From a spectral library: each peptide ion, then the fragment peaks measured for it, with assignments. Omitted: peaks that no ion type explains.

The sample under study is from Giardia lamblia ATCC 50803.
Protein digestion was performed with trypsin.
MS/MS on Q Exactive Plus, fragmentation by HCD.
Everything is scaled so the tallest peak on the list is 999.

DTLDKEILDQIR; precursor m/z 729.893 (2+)
101.0714 112 imm. Q
175.1189 999 y1
189.0867 155 a2
201.1235 193 internal-LD-28
215.1390 308 internal-TL
217.0818 316 b2
229.1186 129 internal-LD
242.1495 104 internal-QI
243.1334 152 internal-EI
244.1288 170 internal-DK
312.1552 191 b3-18
416.2612 280 y3
445.1931 96 b4
507.8012 161 y8^2+
531.2889 165 y4
565.3180 108 y9^2+
621.8566 105 y10^2+
644.3730 291 y5
672.3817 174 y11^2+
702.3304 152 b6
720.8872 146 precursor-18^2+
721.3874 149 precursor-17^2+
757.4560 425 y6
886.4993 526 y7
1014.6000 190 y8
1129.6238 237 y9
Posterior probability: 0.99

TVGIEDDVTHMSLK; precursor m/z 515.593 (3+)
110.0717 108 imm. H
129.1024 286 y1-18
130.0864 87 y1-17
147.1128 153 y1
173.1285 999 a2
183.1130 84 b2-18
201.1236 342 b2
258.1441 48 b3
578.7754 70 y10-18^2+
587.7766 61 y10^2+
615.3316 57 y5
672.8279 68 y12^2+
716.3752 97 y6
930.4783 47 y8
1045.5009 89 y9
1174.5400 95 y10
Posterior probability: 0.99